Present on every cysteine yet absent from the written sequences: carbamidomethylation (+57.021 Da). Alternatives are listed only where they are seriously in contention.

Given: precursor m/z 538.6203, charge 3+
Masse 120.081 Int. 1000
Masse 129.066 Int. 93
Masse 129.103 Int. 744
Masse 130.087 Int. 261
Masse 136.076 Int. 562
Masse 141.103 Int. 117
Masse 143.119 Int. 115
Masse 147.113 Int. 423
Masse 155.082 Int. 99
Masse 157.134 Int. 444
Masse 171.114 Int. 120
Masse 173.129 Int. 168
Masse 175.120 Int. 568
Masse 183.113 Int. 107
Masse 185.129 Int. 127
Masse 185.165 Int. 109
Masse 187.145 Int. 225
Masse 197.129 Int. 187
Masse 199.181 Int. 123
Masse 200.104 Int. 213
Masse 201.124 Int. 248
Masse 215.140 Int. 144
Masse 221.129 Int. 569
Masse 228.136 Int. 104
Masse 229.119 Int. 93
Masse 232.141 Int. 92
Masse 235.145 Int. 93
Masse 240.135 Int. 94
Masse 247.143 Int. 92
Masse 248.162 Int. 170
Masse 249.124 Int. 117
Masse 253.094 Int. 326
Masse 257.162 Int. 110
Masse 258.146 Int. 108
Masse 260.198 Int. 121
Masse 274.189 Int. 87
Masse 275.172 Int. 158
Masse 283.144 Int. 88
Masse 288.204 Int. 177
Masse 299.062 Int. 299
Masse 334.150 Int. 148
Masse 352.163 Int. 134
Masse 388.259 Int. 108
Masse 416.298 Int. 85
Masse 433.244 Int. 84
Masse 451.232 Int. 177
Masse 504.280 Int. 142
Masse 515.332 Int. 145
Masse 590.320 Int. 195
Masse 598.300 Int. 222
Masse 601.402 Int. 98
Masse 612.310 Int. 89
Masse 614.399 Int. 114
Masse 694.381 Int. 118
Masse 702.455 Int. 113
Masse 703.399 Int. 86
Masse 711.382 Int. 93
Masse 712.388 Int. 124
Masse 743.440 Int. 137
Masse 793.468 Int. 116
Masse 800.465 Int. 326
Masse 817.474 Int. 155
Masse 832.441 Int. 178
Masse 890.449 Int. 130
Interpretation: AQVIHDAFDLASAQK (90%)
PTMs: none; Backbone bonds with an ion: 5 of 14; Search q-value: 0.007; Neutral mass: 1612.839 Da
Peak identities:
Masse 120.081 Int. 1000 imm F
Masse 129.066 Int. 93 ?
Masse 129.103 Int. 744 y1-H2O
Masse 130.087 Int. 261 y1-NH3
Masse 136.076 Int. 562 ?
Masse 141.103 Int. 117 ?
Masse 143.119 Int. 115 ?
Masse 147.113 Int. 423 y1
Masse 155.082 Int. 99 ?
Masse 157.134 Int. 444 ?
Masse 171.114 Int. 120 ?
Masse 173.129 Int. 168 ?
Masse 175.120 Int. 568 ?
Masse 183.113 Int. 107 ?
Masse 185.129 Int. 127 ?
Masse 185.165 Int. 109 ?
Masse 187.145 Int. 225 ?
Masse 197.129 Int. 187 ?
Masse 199.181 Int. 123 ?
Masse 200.104 Int. 213 b2
Masse 201.124 Int. 248 ?
Masse 215.140 Int. 144 ?
Masse 221.129 Int. 569 ?
Masse 228.136 Int. 104 ?
Masse 229.119 Int. 93 ?
Masse 232.141 Int. 92 ?
Masse 235.145 Int. 93 ?
Masse 240.135 Int. 94 ?
Masse 247.143 Int. 92 ?
Masse 248.162 Int. 170 ?
Masse 249.124 Int. 117 ?
Masse 253.094 Int. 326 ?
Masse 257.162 Int. 110 y2-H2O
Masse 258.146 Int. 108 y2-NH3
Masse 260.198 Int. 121 ?
Masse 274.189 Int. 87 ?
Masse 275.172 Int. 158 y2
Masse 283.144 Int. 88 ?
Masse 288.204 Int. 177 ?
Masse 299.062 Int. 299 ?
Masse 334.150 Int. 148 ?
Masse 352.163 Int. 134 ?
Masse 388.259 Int. 108 ?
Masse 416.298 Int. 85 ?
Masse 433.244 Int. 84 y4
Masse 451.232 Int. 177 ?
Masse 504.280 Int. 142 y5
Masse 515.332 Int. 145 ?
Masse 590.320 Int. 195 ?
Masse 598.300 Int. 222 ?
Masse 601.402 Int. 98 ?
Masse 612.310 Int. 89 ?
Masse 614.399 Int. 114 ?
Masse 694.381 Int. 118 ?
Masse 702.455 Int. 113 ?
Masse 703.399 Int. 86 ?
Masse 711.382 Int. 93 ?
Masse 712.388 Int. 124 ?
Masse 743.440 Int. 137 ?
Masse 793.468 Int. 116 ?
Masse 800.465 Int. 326 ?
Masse 817.474 Int. 155 ?
Masse 832.441 Int. 178 ?
Masse 890.449 Int. 130 ?

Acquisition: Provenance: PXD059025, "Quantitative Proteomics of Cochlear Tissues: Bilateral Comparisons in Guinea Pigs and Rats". The study covers Rattus norvegicus and Cavia porcellus. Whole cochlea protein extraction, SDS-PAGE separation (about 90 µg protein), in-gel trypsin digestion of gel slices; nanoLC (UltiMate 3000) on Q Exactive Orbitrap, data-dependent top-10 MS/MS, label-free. Conditions of this sample: run type: fraction series; material: cochlea (whole tissue); health: healthy; extract: SDS-PAGE in-gel trypsin digest; fraction: gel slice 2. Proteolysis was carried out with trypsin. For these measurements the instrument was Q Exactive and fragmentation was done by HCD.